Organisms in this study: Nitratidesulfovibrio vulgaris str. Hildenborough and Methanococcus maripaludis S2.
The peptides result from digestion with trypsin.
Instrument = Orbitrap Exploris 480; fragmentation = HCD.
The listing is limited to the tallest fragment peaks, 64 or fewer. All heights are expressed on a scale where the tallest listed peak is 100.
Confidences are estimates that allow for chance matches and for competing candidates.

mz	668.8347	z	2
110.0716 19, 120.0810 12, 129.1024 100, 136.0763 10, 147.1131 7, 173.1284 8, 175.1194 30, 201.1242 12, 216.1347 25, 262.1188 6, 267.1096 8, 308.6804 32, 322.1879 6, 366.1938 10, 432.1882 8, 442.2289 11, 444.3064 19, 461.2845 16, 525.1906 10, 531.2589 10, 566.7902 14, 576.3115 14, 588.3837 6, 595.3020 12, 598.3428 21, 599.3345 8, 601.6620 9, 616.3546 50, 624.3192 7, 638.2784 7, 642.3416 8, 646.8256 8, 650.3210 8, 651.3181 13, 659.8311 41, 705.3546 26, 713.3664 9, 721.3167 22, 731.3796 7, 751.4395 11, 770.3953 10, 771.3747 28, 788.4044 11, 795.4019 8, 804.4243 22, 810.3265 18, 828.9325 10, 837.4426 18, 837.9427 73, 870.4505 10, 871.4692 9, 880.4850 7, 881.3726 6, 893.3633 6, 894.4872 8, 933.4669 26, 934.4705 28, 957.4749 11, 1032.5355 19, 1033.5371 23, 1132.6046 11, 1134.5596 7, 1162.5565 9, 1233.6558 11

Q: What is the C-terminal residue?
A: The residue is arginine (R).

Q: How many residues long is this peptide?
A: The peptide has 13 residues.

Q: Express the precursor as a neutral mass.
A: 1335.655 Da. Working: subtract the proton mass 1.00728 from the m/z, then multiply by 2.

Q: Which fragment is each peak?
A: {"120.0810": "immonium F", "175.1194": "y1", "262.1188": "b3", "366.1938": "y6++", "432.1882": "b5-H2O", "444.3064": "y3", "531.2589": "b6-H2O", "566.7902": "y11++", "595.3020": "y12++", "598.3428": "y5-H2O", "599.3345": "y5-NH3", "616.3546": "y5", "659.8311": "parent-H2O++", "713.3664": "y6-H2O", "721.3167": "b8", "731.3796": "y6", "770.3953": "y7-H2O", "771.3747": "y7-NH3", "788.4044": "y7", "870.4505": "y8-NH3", "893.3633": "b10", "957.4749": "y9-NH3", "1134.5596": "a12", "1162.5565": "b12"}

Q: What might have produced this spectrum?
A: FGGTSVGN(+0.98)GDRIR
Probability: 99%